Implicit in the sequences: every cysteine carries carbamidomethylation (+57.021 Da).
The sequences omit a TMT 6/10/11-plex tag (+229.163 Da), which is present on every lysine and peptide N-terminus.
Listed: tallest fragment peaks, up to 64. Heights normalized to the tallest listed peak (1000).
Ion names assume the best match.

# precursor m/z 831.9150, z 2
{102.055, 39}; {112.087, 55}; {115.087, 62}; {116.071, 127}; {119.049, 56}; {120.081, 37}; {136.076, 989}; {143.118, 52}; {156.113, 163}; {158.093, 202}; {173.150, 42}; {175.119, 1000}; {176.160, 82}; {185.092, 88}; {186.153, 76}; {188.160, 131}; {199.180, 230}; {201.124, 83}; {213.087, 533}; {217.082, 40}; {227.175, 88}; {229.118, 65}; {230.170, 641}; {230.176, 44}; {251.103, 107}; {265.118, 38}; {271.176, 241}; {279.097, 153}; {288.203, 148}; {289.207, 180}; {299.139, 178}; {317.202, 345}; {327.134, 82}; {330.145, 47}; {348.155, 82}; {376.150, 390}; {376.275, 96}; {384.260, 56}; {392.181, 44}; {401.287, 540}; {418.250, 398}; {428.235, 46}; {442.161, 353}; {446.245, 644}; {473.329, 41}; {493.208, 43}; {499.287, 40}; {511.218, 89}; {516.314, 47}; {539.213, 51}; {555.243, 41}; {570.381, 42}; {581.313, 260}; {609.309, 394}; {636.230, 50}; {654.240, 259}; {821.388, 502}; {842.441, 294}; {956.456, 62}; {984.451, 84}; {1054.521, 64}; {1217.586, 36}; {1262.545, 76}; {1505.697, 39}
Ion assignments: y1 +R = 175.119, y2 +I = 288.203, y3 +I = 401.287, y4 +D = 516.314, y6 +YY = 842.441, y8 +PD = 1054.521, y9 +Y = 1217.586, b1 +S = 317.202, b2 +E = 446.245, b3 +Y = 609.309, b5 +PD = 821.388, b6 +Y = 984.451, b8 +YD = 1262.545, y1-NH3 = 158.093, y2-NH3 = 271.176, y3-NH3 = 384.260, y4-NH3 = 499.287, b2-H2O = 428.235, a1 = 289.207, a2 = 418.250, a3 = 581.313, a6 = 956.456, int PD-CO = 185.092, int II-CO = 199.180, int DI-CO = 201.124, int PD = 213.087, int II = 227.175, int DI = 229.118, int DY-CO = 251.103, int DY = 279.097, int YY-CO = 299.139, int YY = 327.134, int YPD = 376.150, int YDI = 392.181, int DYY = 442.161, int YPDY = 539.213, int YYDI = 555.243, int PDYYD = 654.240, imm(E) = 102.055, imm(R-NH3) = 112.087, imm(Y) = 136.076, intact tag = 230.170
Sequence: SEYPDYYDIIR (0.99)
Elemental formula: C74[13C]4H112N15[15N]O24 | Calculated monoisotopic mass: 1661.8140 Da | Explained intensity: 87% | Bonds covered: 9 of 10 | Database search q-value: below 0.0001 | Observed mass: 1661.815 Da

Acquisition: Sample organism: Drosophila melanogaster. Recorded for this sample: material: whole embryos; time: 3-5 h after egg laying (post-MZT); extract: iPOND streptavidin pull-down of EdU-labelled nascent chromatin; multiplexed conditions: EdU pulse and thymidine chase replicates. enzyme=trypsin. Fragmentation by HCD.